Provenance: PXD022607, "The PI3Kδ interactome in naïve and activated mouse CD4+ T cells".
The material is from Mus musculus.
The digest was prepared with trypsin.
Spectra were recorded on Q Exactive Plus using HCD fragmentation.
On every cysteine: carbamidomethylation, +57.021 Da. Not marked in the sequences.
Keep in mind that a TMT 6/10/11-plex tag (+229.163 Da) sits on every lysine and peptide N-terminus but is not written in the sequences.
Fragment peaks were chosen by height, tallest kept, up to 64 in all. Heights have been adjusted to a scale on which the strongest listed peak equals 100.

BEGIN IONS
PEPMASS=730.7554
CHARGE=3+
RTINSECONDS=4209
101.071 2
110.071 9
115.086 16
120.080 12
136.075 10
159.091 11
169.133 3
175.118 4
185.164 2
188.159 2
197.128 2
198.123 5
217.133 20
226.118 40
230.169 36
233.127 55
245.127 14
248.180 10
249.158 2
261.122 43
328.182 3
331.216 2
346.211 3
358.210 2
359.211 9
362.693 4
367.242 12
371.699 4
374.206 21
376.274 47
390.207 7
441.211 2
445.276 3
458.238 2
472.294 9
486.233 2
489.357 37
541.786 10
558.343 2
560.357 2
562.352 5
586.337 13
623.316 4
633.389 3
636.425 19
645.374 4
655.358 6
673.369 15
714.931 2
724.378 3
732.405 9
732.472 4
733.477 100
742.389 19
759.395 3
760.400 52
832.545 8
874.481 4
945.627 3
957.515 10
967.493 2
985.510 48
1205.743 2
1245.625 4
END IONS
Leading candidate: ELNSSPQPYLVPFLK
Chance of being right: 99%
Calculated mass: 2189.2502 Da
Precursor error: -2.7 ppm
Share of listed intensity explained: 85%
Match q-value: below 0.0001
Protein match: TATA-box binding protein associated factor 4 (Taf4, E9QAP7)
Taxon: Mus musculus
Fragment assignments: 376.274 [y1] | 489.357 [y2] | 636.425 [y3] | 733.477 [y4] | 367.242 [y4²⁺] | 832.545 [y5] | 945.627 [y6] | 1205.743 [y8] | 359.211 [b1] | 472.294 [b2] | 586.337 [b3] | 673.369 [b4] | 760.400 [b5] | 985.510 [b7] | 1245.625 [b9] | 655.358 [b4-H2O] | 742.389 [b5-H2O] | 967.493 [b7-H2O] | 331.216 [a1] | 558.343 [a3] | 645.374 [a4] | 732.405 [a5] | 957.515 [a7] | 169.133 [internal VP-CO] | 197.128 [internal VP] | 198.123 [internal PQ-CO] | 217.133 [internal PF-CO] | 226.118 [internal PQ] | 233.127 [internal PY-CO] | 245.127 [internal PF] | 261.122 [internal PY] | 358.210 [internal PFL] | 374.206 [internal PYL] | 486.233 [internal PQPY] | 101.071 [immonium Q] | 120.080 [immonium F] | 136.075 [immonium Y] | 230.169 [cleaved tag]